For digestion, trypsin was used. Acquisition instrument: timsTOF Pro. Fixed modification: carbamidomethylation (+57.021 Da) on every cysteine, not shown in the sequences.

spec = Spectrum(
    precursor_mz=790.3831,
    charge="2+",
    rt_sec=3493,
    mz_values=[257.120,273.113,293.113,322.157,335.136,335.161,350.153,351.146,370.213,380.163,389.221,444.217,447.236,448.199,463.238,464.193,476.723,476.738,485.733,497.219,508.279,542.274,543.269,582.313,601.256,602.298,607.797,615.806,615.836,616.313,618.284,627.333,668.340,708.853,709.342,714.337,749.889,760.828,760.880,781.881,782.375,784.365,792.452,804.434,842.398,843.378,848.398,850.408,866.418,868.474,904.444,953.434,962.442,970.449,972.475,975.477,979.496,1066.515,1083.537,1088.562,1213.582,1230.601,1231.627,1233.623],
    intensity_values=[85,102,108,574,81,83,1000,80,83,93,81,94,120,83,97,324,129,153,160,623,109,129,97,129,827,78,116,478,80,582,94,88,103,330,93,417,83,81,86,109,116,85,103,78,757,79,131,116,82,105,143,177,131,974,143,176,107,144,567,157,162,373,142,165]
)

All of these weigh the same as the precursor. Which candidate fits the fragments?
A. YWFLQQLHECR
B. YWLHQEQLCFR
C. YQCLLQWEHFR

Answer: A (YWFLQQLHECR). Count of matched b and y ions: 15 for A, 5 for B and 1 for C.

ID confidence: 99%
Peak labels:
b2: 350.153
y7: 970.449
y4: 601.256
y6: 842.398
b3: 497.219
y9²⁺+i: 616.313
a2: 322.157
y8: 1083.537
y9²⁺: 615.806
y5: 714.337
y9: 1230.601
y10²⁺: 708.853
y3: 464.193
y7-NH3: 953.434
y9-NH3: 1213.582
y7²⁺: 485.733
y8-NH3: 1066.515
b6-H2O: 848.398
y7-H2O²⁺: 476.723
y8²⁺: 542.274
int. WFL: 447.236
b7: 979.496
b6: 866.418
int. FLQ: 389.221